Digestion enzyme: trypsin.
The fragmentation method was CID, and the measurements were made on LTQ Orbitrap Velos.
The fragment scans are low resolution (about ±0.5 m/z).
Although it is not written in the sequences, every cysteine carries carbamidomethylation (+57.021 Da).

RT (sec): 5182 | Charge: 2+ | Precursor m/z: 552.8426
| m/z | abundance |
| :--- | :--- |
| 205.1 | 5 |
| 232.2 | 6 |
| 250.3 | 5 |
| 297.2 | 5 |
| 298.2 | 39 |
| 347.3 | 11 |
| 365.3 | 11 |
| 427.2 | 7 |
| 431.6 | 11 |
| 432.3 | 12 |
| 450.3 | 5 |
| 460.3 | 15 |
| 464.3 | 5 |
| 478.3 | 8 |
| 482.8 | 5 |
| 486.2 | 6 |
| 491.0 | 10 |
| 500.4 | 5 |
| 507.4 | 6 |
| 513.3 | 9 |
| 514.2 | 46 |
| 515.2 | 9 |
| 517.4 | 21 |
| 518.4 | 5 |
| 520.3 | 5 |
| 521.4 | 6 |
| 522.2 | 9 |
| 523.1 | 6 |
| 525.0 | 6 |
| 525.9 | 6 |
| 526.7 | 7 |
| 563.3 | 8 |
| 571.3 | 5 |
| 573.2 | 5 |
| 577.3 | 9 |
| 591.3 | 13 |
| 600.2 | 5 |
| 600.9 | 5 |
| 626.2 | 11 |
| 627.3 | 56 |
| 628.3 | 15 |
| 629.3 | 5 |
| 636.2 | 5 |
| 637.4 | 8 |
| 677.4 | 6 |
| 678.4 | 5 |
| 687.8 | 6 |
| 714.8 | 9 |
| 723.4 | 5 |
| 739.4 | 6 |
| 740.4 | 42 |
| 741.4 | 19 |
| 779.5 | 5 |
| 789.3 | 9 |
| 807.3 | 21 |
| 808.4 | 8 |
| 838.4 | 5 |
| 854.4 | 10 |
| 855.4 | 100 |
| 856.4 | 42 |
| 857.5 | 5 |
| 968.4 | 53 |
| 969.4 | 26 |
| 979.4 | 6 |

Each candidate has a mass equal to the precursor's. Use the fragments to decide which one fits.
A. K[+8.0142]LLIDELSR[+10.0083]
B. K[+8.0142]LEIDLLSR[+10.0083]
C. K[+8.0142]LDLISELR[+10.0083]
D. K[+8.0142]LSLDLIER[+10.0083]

It is C, K[+8.0142]LDLISELR[+10.0083]. For the b and y ions, the match counts are 7 for A, 4 for B, 14 for C and 7 for D.

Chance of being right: 99%
Labelled peaks:
m/z 855.4: y7
m/z 627.3: y5
m/z 968.4: y8
m/z 514.2: y4
m/z 740.4: y6
m/z 856.4: y7 isotope
m/z 298.2: y2
m/z 969.4: y8 isotope
m/z 807.3: b7
m/z 741.4: y6 isotope
m/z 628.3: y5 isotope
m/z 460.3: b4-H2O
m/z 591.3: b5
m/z 347.3: b3-H2O
m/z 365.3: b3
m/z 789.3: b7-H2O
m/z 515.2: y4 isotope
m/z 808.4: b7 isotope
m/z 563.3: a5
m/z 478.3: b4
m/z 427.2: y3
m/z 232.2: b2-H2O
m/z 723.4: y6-NH3
m/z 250.3: b2
m/z 838.4: y7-NH3
m/z 573.2: b5-H2O